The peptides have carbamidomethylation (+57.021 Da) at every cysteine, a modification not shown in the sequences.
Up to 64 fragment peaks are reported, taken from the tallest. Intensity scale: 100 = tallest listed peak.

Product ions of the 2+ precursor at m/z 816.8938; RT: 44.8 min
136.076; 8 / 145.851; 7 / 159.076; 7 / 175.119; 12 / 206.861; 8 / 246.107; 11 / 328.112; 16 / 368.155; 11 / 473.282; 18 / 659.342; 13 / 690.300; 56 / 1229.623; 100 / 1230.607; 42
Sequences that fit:
1. TGSASPGSDTLADQLGR [0.90]
Mods: none
Molecular formula: C65H109N21O28
Precursor error: -1.3 ppm
Matched intensity: 52%
Bond coverage: 6 of 16
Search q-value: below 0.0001
From protein: Protein kinase domain-containing protein (PANT1444_LOCUS2288, A0A7S0E308)
Residues: 4-20
Species: Phaeocystis antarctica
Neutral mass: 1631.773 Da
Explained peaks:
175.119: y1 +R
473.282: y4 +QLG
659.342: y6 +AD
1229.623: y12
159.076: b2 +TG
246.107: b3 +S

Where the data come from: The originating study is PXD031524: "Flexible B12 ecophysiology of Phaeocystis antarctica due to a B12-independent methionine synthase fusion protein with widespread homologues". The biological source of the sample is Phaeocystis antarctica. The protein sample was treated with trypsin for digestion. Acquisition was done on Q Exactive.